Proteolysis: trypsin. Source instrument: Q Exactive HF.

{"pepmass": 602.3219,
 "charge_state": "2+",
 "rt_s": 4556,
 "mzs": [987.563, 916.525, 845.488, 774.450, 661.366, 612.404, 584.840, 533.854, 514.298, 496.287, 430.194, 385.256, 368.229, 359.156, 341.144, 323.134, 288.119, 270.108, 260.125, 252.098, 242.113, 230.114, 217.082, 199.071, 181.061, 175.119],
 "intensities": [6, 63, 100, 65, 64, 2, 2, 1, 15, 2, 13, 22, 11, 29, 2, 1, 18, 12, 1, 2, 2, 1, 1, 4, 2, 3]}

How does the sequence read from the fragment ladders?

The precursor is at m/z 602.3219, its charge is 2+, and its neutral mass is 1202.629 Da.

y ladder (C-terminus first), start = water + proton (19.018):
y1 175.119: +156.101 = R
y3 385.256: +210.137 = a gap that could be L/I + P
y4 514.298: +129.042 = E
y5 661.366: +147.068 = F
y6 774.450: +113.084 = L/I
y7 845.488: +71.038 = A
y8 916.525: +71.037 = A
y9 987.563: +71.038 = A
What remains between the final y ion and the whole peptide (MH+)? 216.07 = a gap that could be D + T, or E + S

The b ladder begins at 1.007 (a proton) and is read from the N-terminus:
b2 217.082: +216.075 = a gap that could be D + T, or E + S
b3 288.119: +71.037 = A
b4 359.156: +71.037 = A
b5 430.194: +71.038 = A

Together the steps give [216.075]AAALFE[210.137]R, with each open stretch written as its mass. Any L could be I.

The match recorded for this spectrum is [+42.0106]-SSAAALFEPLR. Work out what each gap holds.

[+42.0106]-SS accounts for the 216.075 gap (calc. 216.075).
PL accounts for the 210.137 gap (calc. 210.137).
The whole peptide comes to 1202.630 Da, against 1202.629 measured.

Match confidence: very strong, 99%
Annotation: 845.488 y7, 774.450 y6, 661.366 y5, 916.525 y8, 359.156 b4, 385.256 y3, 288.119 b3, 514.298 y4, 430.194 b5, 270.108 b3-H2O, 368.229 y3-NH3, 987.563 y9, 199.071 b2-H2O, 175.119 y1, 341.144 b4-H2O, 496.287 y4-H2O, 217.082 b2, 260.125 a3, 230.114 int. SAA